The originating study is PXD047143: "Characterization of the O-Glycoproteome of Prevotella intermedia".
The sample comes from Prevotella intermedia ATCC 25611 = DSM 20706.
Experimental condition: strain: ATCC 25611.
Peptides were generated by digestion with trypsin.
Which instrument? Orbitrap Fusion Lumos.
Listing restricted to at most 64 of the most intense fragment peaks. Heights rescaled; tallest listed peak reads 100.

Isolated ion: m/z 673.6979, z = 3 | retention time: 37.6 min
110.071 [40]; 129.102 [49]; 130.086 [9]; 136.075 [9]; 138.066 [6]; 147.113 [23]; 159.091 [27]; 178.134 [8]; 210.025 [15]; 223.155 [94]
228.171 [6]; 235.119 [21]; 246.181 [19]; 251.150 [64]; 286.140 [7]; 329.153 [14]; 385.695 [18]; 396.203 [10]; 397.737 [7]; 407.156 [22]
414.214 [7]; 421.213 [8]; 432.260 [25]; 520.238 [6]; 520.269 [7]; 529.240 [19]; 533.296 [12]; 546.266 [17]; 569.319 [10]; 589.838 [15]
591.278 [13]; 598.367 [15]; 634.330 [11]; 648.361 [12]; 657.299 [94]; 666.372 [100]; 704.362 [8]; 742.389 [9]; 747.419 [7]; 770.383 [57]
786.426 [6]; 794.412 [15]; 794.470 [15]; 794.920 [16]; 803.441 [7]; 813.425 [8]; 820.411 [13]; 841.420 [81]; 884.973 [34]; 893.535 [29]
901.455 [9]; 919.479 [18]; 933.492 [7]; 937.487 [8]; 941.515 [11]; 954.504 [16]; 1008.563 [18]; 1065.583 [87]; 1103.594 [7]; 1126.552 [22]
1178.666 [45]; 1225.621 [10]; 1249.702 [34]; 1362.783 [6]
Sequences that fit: {"HIYDQLALGDVKPHWVK": "secure"}
Mods: none | Chemical formula: C95H143N25O24 | Calculated monoisotopic mass: 2018.0738 Da | Error: -0.9 ppm | Intensity explained: 87% | Bonds covered: 16 of 16 | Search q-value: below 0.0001
Peak identities:
imm. H 110.071
y1-H2O 129.102
y1-NH3 130.086
imm. Y 136.075
y1 147.113
imm. W 159.091
a2 223.155
y2-H2O 228.171
PH internal 235.119
y2 246.181
b2 251.150
LGD internal 286.140
b5++ 329.153
b6++ 385.695
b3-H2O 396.203
y6++ 397.737
YDQ internal 407.156
b3 414.214
b7++ 421.213
y3 432.260
IYDQ internal 520.238
PHWV internal 520.269
b4 529.240
y9++ 533.296
y4 569.319
y10++ 589.838
b5 657.299
y5 666.372
a6 742.389
b6 770.383
b14++ 794.412
y6 794.470
y14-NH3++ 794.920
y14++ 803.441
a7 813.425
b7 841.420
y15++ 884.973
y7 893.535
y16++ 941.515
b8 954.504
y8 1008.563
y9 1065.583
b10 1126.552
y10 1178.666
b11 1225.621
y11 1249.702
y12 1362.783